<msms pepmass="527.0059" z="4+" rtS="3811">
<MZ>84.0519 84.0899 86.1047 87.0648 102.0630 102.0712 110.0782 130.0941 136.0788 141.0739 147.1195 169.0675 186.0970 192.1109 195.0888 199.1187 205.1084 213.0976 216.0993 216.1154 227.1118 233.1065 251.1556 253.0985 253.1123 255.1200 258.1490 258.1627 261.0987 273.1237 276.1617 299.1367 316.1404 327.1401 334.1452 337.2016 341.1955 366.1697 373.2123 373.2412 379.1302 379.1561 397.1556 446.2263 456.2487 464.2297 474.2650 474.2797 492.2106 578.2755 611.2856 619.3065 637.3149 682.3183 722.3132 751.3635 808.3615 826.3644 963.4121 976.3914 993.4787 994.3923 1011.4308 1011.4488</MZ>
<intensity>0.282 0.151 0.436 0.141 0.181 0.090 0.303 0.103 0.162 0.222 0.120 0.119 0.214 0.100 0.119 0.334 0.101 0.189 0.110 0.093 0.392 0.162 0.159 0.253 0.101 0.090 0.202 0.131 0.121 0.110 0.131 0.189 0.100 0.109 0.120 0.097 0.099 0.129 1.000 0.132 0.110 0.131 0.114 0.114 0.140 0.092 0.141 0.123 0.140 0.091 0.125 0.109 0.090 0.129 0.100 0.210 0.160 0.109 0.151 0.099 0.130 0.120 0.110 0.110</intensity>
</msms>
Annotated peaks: {"y2": 276.1617, "y3": 373.2123, "y4": 474.2650, "y5": 637.3149, "y6": 751.3635, "b3": 273.1237, "b10": 1011.4488, "y2-H2O": 258.1490, "y4-H2O": 456.2487, "y5-H2O": 619.3065, "y11-NH3^2": 611.2856, "Imm-Y": 136.0788}
Peptide call: ANSQTIHDGSIETNYTPEK (0.90)
Theoretical neutral mass: 2103.9709 Da | Cleavages seen: 7 of 18 | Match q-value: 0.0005 | Protein match: Malate:quinone oxidoreductase (mqo, O24913) | Position in protein: 50-68 | Species: Helicobacter pylori | Measured neutral mass: 2103.994 Da | Order not fixed by the main ion series: A1-S3, Q4-S10, I11-T13, E18-K19

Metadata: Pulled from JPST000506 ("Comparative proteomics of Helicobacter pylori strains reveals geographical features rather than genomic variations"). Sample details: organism: Helicobacter pylori. The proteins had been digested by trypsin.